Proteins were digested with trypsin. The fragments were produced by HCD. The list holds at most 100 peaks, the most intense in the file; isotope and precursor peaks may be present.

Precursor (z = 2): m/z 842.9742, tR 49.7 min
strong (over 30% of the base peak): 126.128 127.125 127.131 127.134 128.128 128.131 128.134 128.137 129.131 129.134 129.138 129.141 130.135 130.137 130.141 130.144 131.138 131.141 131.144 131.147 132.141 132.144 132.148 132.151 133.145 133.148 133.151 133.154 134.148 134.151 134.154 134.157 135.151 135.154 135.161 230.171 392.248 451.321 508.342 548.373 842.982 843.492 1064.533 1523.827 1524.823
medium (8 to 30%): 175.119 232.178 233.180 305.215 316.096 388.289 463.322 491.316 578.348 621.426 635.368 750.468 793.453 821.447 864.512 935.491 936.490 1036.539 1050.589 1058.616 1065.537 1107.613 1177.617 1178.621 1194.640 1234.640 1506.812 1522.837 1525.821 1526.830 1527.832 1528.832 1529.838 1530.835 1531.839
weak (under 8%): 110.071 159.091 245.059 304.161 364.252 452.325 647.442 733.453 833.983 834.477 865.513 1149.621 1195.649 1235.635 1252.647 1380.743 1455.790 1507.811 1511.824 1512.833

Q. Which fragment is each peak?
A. reporter at 134.148, reporter at 132.141, reporter at 133.145, reporter at 132.148, reporter at 132.144, reporter at 131.144, reporter at 133.151, parent(2+) at 842.982, reporter at 127.131, reporter at 129.131, reporter at 130.141, reporter at 135.161, reporter at 129.141, reporter at 126.128, reporter at 128.137, reporter at 131.141, reporter at 127.125, reporter at 130.135, reporter at 130.144, reporter at 131.147, reporter at 132.151, reporter at 128.128, reporter at 129.138, reporter at 128.134, reporter at 134.154, reporter at 131.138, reporter at 127.134, reporter at 134.151, reporter at 133.148, reporter at 135.154, reporter at 129.134, reporter at 130.137, reporter at 128.131, reporter at 135.151, reporter at 134.157, reporter at 133.154, y2 at 508.342, b7 at 1064.533, b1 at 392.248, y1 at 451.321, y3 at 621.426, tag ion at 305.215, b4 at 635.368, b6 at 935.491, y5 at 864.512, b2 at 491.316, b8 at 1177.617, b3 at 578.348, b5 at 821.447, y8 at 1194.640, a5 at 793.453, y4 at 750.468, b7 13C at 1065.537, y7 at 1107.613, a7 at 1036.539, b9 at 1234.640, a2 at 463.322, b6 13C at 936.490, b8 13C at 1178.621, y6 at 1050.589, a8 at 1149.621, a1 at 364.252, y8 13C at 1195.649, imm. W at 159.091, y5 13C at 865.513, b9 13C at 1235.635, y1 13C at 452.325

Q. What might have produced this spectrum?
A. (tmtpro)-SVSGWNELGK(tmtpro)
Confidence: very likely, 90%

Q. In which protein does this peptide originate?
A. Trinucleotide repeat-containing gene 6A protein (TNRC6A, Q8NDV7), residues 883 to 892.